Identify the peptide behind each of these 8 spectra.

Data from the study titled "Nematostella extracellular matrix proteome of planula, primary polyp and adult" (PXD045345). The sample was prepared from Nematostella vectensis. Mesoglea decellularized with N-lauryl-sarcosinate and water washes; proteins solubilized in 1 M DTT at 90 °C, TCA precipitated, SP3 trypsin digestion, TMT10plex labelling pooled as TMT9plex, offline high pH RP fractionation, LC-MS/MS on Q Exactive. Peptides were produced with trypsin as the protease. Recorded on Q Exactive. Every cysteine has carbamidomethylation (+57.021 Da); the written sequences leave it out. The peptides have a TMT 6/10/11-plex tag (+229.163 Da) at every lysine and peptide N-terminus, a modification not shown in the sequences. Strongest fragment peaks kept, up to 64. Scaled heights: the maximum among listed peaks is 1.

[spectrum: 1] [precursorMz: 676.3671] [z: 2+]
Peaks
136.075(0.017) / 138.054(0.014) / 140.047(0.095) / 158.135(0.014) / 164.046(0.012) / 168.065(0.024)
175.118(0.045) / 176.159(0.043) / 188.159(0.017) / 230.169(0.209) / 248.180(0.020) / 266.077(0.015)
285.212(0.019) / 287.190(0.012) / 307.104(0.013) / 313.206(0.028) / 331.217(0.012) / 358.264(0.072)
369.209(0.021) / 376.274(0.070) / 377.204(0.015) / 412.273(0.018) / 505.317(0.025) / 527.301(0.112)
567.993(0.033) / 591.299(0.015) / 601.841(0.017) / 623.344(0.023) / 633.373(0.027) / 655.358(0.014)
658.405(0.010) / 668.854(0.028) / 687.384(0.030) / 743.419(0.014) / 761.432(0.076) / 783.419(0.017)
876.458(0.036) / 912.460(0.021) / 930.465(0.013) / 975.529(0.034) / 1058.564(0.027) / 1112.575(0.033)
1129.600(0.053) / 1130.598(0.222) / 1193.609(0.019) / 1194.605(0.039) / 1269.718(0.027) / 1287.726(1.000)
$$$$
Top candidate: M(ox)VDQQEK
Certainty: 90%
Alternatives: none found
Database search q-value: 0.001
Protein match: Ras-related protein Rab-21 (NEMVEDRAFT_v1g172228, A7SMT0)
Location: 170-176
Observed mass: 1350.720 Da
Order not fixed by the main ion series: none
Peaks accounted for: 230.169 whole tag | 358.264 y1-H2O | 376.274 y1 | 377.204 b1 | 412.273 b2-CH4SO | 505.317 y2 | 527.301 b3-CH4SO | 591.299 b3 | 633.373 y3 | 655.358 b4-CH4SO | 743.419 y4-H2O | 761.432 y4 | 783.419 b5-CH4SO | 876.458 y5 | 912.460 b6-CH4SO | 975.529 y6

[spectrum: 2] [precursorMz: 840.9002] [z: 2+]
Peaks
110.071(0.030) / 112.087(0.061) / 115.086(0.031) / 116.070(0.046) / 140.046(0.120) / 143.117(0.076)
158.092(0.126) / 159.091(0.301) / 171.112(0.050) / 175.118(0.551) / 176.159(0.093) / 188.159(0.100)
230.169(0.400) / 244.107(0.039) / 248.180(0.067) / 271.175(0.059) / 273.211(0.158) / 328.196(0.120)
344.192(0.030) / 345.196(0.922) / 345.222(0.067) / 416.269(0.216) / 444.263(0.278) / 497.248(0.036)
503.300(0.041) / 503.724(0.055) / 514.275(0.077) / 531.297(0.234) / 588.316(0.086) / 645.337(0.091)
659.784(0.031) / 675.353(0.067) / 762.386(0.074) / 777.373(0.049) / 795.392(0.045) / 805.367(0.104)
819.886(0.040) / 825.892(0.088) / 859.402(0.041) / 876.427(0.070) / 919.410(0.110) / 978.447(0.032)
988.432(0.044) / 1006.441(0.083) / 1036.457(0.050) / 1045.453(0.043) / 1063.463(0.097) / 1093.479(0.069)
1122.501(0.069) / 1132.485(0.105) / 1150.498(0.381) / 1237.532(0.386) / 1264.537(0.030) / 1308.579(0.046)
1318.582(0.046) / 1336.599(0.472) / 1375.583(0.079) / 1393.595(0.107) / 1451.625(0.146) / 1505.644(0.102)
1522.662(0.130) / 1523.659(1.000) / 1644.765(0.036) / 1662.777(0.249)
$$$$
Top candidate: DVSGGCNSGSWGIR
Certainty: 99%
Alternatives: none found
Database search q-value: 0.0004
Protein match: ShKT domain-containing protein (NEMVEDRAFT_v1g241766, A7RZH9)
Location: 199-212
Observed mass: 1679.786 Da
Order not fixed by the main ion series: none
Peaks accounted for: 112.087 imm. R-NH3 | 143.117 int GI-CO | 158.092 y1-NH3 | 159.091 imm. W | 171.112 int GI | 175.118 y1 | 230.169 whole tag | 244.107 int WG | 271.175 y2-NH3 | 328.196 y3-NH3 | 345.196 b1 | 345.222 y3 | 416.269 a2 | 444.263 b2 | 503.300 a3 | 514.275 y4-NH3 | 531.297 b3 | 588.316 b4 | 645.337 b5 | 675.353 y6 | 762.386 y7 | 777.373 a6 | 805.367 b6 | 859.402 y8-NH3 | 876.427 y8 | 919.410 b7 | 978.447 a8 | 988.432 b8-H2O | 1006.441 b8 | 1036.457 y9 | 1045.453 b9-H2O | 1063.463 b9 | 1093.479 y10 | 1122.501 a10 | 1132.485 b10-H2O | 1150.498 b10 | 1237.532 y12 | 1375.583 b12-H2O | 1393.595 b12

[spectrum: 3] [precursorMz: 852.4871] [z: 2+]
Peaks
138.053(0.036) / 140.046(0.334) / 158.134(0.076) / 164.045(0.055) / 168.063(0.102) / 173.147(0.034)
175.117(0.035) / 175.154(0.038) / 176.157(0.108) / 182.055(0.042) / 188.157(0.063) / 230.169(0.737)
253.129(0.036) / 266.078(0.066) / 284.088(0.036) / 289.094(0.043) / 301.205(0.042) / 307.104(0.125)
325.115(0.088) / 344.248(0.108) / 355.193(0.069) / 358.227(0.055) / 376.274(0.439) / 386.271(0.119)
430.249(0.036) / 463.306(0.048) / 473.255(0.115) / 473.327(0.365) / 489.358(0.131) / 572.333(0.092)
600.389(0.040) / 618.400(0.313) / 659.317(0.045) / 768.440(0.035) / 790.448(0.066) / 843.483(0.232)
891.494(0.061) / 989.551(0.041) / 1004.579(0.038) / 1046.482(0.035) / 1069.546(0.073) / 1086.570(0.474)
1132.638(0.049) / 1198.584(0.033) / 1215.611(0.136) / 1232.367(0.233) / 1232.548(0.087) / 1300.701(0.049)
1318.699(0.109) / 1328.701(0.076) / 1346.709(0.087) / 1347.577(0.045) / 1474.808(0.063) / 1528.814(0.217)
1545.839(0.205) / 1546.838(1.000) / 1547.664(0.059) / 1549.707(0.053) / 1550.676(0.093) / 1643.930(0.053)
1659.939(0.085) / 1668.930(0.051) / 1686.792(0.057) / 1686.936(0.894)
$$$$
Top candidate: RGEQLTGDEIK
Certainty: 99%
Alternatives: none found
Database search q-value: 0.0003
Protein match: Kazal-like domain-containing protein (NEMVEDRAFT_v1g215469, A7SPL6)
Location: 145-155
Observed mass: 1702.960 Da
Order not fixed by the main ion series: G2-E3, G7-D8
Peaks accounted for: 230.169 whole tag | 376.274 y1 | 386.271 b1 | 489.358 y2 | 572.333 b3 | 600.389 y3-H2O | 618.400 y3 | 790.448 y5 | 843.483 prec-H2O++ | 891.494 y6 | 1004.579 y7 | 1069.546 b8-NH3 | 1086.570 b8 | 1132.638 y8 | 1198.584 b9-NH3 | 1215.611 b9 | 1300.701 y10-H2O | 1318.699 y10 | 1328.701 b10

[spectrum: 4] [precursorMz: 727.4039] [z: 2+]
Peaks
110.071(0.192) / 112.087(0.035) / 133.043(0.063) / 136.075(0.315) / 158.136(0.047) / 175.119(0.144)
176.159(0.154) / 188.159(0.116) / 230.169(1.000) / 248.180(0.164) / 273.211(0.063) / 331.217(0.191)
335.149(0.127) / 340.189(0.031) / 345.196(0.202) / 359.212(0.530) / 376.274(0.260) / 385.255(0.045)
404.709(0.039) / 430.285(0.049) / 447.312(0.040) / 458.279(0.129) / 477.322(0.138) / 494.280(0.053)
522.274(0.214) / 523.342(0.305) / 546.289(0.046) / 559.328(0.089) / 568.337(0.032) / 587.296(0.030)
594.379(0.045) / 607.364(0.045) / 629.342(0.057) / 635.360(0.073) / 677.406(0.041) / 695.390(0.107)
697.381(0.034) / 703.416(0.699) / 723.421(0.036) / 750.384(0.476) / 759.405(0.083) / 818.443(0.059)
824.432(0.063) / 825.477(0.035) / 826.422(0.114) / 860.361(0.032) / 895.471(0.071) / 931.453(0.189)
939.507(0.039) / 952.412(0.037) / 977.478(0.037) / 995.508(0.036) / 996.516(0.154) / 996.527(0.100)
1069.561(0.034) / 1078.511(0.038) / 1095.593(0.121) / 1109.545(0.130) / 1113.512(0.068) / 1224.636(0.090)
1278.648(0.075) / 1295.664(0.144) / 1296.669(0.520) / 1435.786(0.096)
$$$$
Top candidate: EVTAEGDFK
Certainty: 99%
Alternatives: none found
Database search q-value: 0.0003
Protein match: Zinc finger protein 865 (NEMVEDRAFT_v1g93710, A7RU32)
Observed mass: 1452.793 Da
Order not fixed by the main ion series: G6-D7
Peaks accounted for: 230.169 whole tag | 331.217 a1 | 359.212 b1 | 376.274 y1 | 430.285 a2 | 458.279 b2 | 523.342 y2 | 559.328 b3 | 695.390 y4 | 759.405 b5 | 824.432 y5 | 895.471 y6 | 931.453 b7 | 996.516 y7 | 1095.593 y8

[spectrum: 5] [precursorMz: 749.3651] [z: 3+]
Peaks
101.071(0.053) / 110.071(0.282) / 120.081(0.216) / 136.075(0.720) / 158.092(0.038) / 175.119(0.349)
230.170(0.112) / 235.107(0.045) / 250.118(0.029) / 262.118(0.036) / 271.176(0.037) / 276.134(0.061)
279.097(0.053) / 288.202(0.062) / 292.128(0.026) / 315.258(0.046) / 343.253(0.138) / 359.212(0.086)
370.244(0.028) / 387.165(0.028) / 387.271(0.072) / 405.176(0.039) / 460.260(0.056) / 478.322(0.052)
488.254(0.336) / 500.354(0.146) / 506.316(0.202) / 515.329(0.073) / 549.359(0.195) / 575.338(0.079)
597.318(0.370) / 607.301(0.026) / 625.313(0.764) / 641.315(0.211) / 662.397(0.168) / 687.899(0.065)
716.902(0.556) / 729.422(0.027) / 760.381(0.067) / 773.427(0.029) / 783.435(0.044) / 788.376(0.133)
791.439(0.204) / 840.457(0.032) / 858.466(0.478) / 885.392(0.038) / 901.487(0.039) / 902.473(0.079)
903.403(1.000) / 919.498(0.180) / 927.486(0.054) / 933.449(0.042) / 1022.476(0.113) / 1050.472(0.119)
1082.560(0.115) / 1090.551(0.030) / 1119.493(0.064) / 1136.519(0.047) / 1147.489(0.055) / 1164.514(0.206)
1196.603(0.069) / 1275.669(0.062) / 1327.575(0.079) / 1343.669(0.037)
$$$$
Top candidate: EEHYDFNYQEFQVLR
Certainty: 99%
Alternatives: none found
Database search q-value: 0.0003
Protein match: DOMON domain-containing protein (NEMVEDRAFT_v1g93717, A7RU62)
Location: 390-404
Observed mass: 2245.073 Da
Order not fixed by the main ion series: none
Peaks accounted for: 101.071 imm. Q | 110.071 imm. H | 120.081 imm. F | 136.075 imm. Y | 158.092 y1-NH3 | 175.119 y1 | 230.170 whole tag | 262.118 int FN | 271.176 y2-NH3 | 276.134 int FQ | 279.097 int YD | 288.202 y2 | 292.128 int YQ | 359.212 b1 | 370.244 y3-NH3 | 387.165 int QEF-H2O | 387.271 y3 | 405.176 int QEF | 488.254 b2 | 515.329 y4 | 597.318 a3 | 607.301 b3-H2O | 625.313 b3 | 662.397 y5 | 760.381 a4 | 773.427 y6-H2O | 788.376 b4 | 791.439 y6 | 885.392 b5-H2O | 901.487 y7-H2O | 902.473 y7-NH3 | 903.403 b5 | 919.498 y7 | 1022.476 a6 | 1050.472 b6 | 1082.560 y8 | 1136.519 a7 | 1147.489 b7-NH3 | 1164.514 b7 | 1196.603 y9 | 1327.575 b8 | 1343.669 y10

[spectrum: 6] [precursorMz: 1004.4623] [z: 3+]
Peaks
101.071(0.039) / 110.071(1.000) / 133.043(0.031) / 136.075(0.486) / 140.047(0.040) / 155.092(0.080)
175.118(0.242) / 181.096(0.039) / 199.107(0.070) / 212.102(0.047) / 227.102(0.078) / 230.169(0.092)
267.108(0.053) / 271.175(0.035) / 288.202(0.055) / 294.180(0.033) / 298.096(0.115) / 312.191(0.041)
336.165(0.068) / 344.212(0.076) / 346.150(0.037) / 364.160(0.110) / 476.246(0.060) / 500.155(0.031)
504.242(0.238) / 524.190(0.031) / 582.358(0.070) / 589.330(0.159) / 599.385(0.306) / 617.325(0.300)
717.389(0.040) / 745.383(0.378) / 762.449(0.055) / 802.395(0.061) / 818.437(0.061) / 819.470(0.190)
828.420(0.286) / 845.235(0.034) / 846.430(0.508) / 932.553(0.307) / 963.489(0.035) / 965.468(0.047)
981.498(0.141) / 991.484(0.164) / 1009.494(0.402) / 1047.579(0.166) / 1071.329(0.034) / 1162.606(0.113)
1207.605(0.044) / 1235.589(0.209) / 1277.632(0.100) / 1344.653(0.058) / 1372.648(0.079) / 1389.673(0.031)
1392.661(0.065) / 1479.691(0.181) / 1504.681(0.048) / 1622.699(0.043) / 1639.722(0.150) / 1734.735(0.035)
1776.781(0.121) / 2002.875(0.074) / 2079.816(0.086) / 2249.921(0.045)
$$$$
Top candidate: NCIQTYPEHCSDDDDLGYPTIIR
Certainty: 99%
Alternatives: none found
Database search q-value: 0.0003
Protein match: Uncharacterized protein (NEMVEDRAFT_v1g238706, A7RJ98)
Location: 226-248
Observed mass: 3010.365 Da
Order not fixed by the main ion series: P7-E8, P19-I21
Peaks accounted for: 101.071 imm. Q | 110.071 imm. H | 133.043 imm. C(cam) | 136.075 imm. Y | 175.118 y1 | 181.096 int PT-H2O | 199.107 int PT | 227.102 int PE | 230.169 whole tag | 267.108 int EH | 271.175 y2-NH3 | 288.202 y2 | 294.180 int PTI-H2O | 298.096 int HC | 312.191 int PTI | 344.212 b1 | 346.150 int PEH-H2O | 364.160 int PEH | 476.246 a2 | 500.155 int HCSD | 504.242 b2 | 524.190 int PEHC | 582.358 y5-NH3 | 589.330 a3 | 599.385 y5 | 617.325 b3 | 717.389 a4 | 745.383 b4 | 762.449 y6 | 818.437 a5 | 819.470 y7 | 828.420 b5-H2O | 846.430 b5 | 932.553 y8 | 981.498 a6 | 991.484 b6-H2O | 1009.494 b6 | 1047.579 y9 | 1162.606 y10 | 1235.589 b8 | 1277.632 y11 | 1344.653 a9 | 1372.648 b9 | 1392.661 y12 | 1479.691 y13 | 1622.699 y14-NH3 | 1639.722 y14 | 1734.735 b12 | 1776.781 y15 | 2002.875 y17 | 2079.816 b15 | 2249.921 b17

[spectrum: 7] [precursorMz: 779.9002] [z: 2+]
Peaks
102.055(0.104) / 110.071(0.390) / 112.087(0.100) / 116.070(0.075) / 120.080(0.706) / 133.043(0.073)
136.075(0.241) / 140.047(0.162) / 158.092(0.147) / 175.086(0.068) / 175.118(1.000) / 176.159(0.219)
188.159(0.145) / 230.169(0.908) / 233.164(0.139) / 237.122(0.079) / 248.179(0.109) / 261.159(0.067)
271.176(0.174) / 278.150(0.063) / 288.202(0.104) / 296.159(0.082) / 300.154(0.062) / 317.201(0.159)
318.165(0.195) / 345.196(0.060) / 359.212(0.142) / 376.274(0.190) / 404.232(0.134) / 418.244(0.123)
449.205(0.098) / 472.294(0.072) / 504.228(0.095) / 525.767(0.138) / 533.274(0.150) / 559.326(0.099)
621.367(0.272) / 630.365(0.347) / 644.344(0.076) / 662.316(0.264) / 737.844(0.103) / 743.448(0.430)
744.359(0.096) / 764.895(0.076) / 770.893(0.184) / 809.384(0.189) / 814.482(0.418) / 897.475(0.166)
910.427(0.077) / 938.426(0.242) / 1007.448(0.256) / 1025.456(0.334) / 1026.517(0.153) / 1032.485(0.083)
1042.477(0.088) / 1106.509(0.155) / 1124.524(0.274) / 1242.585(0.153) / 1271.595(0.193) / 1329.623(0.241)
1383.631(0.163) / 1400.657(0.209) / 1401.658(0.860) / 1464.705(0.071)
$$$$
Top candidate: SSEEFESVFIR
Certainty: 99%
Alternatives: none found
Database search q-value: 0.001
Protein match: Phosphodiesterase (NEMVEDRAFT_v1g218243, A7SVS5)
Location: 162-172
Observed mass: 1557.786 Da
Order not fixed by the main ion series: none
Peaks accounted for: 102.055 imm. E | 112.087 imm. R-NH3 | 120.080 imm. F | 158.092 y1-NH3 | 175.118 y1 | 230.169 whole tag | 233.164 int FI-CO | 261.159 int FI | 271.176 y2-NH3 | 288.202 y2 | 317.201 b1 | 404.232 b2 | 418.244 y3-NH3 | 533.274 b3 | 621.367 y5 | 662.316 b4 | 770.893 prec-H2O++ | 809.384 b5 | 897.475 y7 | 910.427 a6 | 938.426 b6 | 1007.448 b7-H2O | 1025.456 b7 | 1026.517 y8 | 1106.509 b8-H2O | 1124.524 b8 | 1242.585 y10 | 1271.595 b9

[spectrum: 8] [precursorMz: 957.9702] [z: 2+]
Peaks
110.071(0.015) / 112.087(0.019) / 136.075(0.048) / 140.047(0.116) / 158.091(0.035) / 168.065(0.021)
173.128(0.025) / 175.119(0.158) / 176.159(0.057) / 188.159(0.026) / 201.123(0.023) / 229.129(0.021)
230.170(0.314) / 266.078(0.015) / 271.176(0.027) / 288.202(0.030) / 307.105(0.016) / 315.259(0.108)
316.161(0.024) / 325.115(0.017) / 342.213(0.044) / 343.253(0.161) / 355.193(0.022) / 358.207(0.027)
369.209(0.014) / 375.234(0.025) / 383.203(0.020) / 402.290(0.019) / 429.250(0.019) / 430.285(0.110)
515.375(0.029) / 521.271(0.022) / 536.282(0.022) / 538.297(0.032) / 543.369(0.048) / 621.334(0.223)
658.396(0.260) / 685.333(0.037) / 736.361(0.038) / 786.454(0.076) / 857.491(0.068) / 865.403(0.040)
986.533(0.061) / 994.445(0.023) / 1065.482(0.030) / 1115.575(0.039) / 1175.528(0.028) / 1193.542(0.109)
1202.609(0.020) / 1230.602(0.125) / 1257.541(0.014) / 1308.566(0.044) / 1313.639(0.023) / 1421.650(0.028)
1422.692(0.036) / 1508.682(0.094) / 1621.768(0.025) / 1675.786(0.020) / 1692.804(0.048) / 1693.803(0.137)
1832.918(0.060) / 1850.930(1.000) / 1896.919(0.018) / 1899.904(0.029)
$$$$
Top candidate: LSLDQAEEDM(ox)YSLR
Certainty: 99%
Alternatives: none found
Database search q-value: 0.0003
Protein match: EF-hand domain-containing protein (NEMVEDRAFT_v1g153193, A8DV03)
Location: 65-78
Observed mass: 1913.926 Da
Order not fixed by the main ion series: none
Peaks accounted for: 112.087 imm. R-NH3 | 136.075 imm. Y | 158.091 y1-NH3 | 175.119 y1 | 230.170 whole tag | 271.176 y2-NH3 | 288.202 y2 | 315.259 a1 | 343.253 b1 | 358.207 y3-NH3 | 375.234 y3 | 402.290 a2 | 430.285 b2 | 515.375 a3 | 521.271 y4-NH3 | 538.297 y4 | 543.369 b3 | 621.334 y5-CH4SO | 658.396 b4 | 685.333 y5 | 736.361 y6-CH4SO | 786.454 b5 | 857.491 b6 | 865.403 y7-CH4SO | 986.533 b7 | 994.445 y8-CH4SO | 1065.482 y9-CH4SO | 1115.575 b8 | 1193.542 y10-CH4SO | 1202.609 a9 | 1230.602 b9 | 1257.541 y10 | 1308.566 y11-CH4SO | 1313.639 b10-CH4SO | 1421.650 y12-CH4SO | 1508.682 y13-CH4SO